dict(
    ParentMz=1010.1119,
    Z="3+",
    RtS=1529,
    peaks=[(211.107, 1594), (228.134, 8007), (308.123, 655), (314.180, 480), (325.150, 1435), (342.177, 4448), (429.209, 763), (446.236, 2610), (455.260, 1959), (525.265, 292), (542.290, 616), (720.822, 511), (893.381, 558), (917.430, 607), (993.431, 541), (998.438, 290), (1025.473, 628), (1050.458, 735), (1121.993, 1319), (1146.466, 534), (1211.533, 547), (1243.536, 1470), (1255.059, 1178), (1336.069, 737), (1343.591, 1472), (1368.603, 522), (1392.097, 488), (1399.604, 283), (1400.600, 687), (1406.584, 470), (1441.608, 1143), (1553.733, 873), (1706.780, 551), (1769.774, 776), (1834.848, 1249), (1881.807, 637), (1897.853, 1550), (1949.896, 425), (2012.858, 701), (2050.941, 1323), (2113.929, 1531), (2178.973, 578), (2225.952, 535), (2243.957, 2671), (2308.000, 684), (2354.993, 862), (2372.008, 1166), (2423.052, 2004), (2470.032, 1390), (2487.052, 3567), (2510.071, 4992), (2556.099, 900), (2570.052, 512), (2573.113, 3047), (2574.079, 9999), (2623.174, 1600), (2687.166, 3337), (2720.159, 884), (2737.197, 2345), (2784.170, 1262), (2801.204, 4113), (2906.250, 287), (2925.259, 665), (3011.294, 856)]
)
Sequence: NLNLSNEETDQSEIRM[+15.9949]SGTC[+57.0215]TGQPSSR at M+1
Posterior probability: 0.85
Molecular formula: C117H195N39O51S2; Calculated mass: 3026.3306 Da; Bonds covered: 15 of 26; Protein match: Partner and localizer of BRCA2 (PALB2, Q86YC2); Species: Homo sapiens; Order not fixed by the main ion series: N1-L2, S12-E13, R15-S17, T19-Q23, P24-R27
Peaks accounted for: b2-NH3 211.11; b2 228.13; a3 314.18; b3-NH3 325.15; b3 342.18; y4-NH3 429.21; y4 446.24; b4 455.26; b5-NH3 525.27; b5 542.29; y13^2+ 720.82; y9 993.43; b9-NH3 998.44; y10 1050.46; y20^2+ 1121.99; y22-CH4SO^2+ 1211.53; y22^2+ 1243.54; y24^2+ 1343.59; y25-CH4SO^2+ 1368.60; y25-NH3^2+ 1392.10; y25^2+ 1400.60; y14 1553.73; y16 1769.77; y17 1897.85; y18 2012.86; y19 2113.93; y20-CH4SO 2178.97; y20-NH3 2225.95; y21-CH4SO 2308.00; y21-NH3 2354.99; y21 2372.01; y23-NH3 2556.10; y23 2573.11

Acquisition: The specimen is from Homo sapiens. Peptides were produced with trypsin as the protease. MS instrument: Q Exactive | fragmentation: HCD.